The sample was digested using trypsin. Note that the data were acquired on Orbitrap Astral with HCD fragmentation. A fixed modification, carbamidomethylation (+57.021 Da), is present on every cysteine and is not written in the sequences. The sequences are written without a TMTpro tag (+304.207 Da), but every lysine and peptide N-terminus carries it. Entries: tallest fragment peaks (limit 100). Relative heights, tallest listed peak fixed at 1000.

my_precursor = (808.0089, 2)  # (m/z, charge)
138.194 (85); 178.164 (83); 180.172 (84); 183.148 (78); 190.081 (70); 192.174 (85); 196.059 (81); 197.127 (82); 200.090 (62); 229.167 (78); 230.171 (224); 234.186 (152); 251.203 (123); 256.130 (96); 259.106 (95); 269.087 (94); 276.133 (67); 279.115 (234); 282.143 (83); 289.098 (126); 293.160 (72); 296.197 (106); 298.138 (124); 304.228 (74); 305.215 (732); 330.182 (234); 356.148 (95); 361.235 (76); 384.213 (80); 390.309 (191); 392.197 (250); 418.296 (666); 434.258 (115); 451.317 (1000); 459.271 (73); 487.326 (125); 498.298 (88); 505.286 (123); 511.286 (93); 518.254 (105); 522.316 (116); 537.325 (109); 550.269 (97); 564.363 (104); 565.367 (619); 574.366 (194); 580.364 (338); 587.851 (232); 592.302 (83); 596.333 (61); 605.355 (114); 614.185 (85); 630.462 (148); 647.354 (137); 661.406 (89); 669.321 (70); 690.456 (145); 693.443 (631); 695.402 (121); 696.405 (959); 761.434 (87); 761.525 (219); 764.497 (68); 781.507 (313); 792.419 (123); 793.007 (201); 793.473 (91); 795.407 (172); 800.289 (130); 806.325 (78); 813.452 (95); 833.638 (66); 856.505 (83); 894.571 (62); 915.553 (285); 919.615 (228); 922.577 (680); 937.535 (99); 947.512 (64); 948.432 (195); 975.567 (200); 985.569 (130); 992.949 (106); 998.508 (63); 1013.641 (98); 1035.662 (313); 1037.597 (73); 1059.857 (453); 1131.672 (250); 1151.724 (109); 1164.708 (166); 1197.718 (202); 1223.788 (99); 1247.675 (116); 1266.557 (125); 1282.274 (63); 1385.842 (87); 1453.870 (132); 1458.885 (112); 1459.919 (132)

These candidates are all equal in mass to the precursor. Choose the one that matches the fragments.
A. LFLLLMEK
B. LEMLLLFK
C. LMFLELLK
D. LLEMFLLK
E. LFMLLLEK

Answer E: LFMLLLEK. For the b and y ions, the match counts are 7 for A, 4 for B, 6 for C, 4 for D and 11 for E.

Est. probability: 99%
Fragment assignments:
305.215	intact tag
390.309	a1
418.296	b1
451.317	y1
505.286	internal FMLL
565.367	b2
580.364	y2
693.443	y3
696.405	b3
919.615	y5
922.577	b5
1035.662	b6
1164.708	b7
1197.718	y7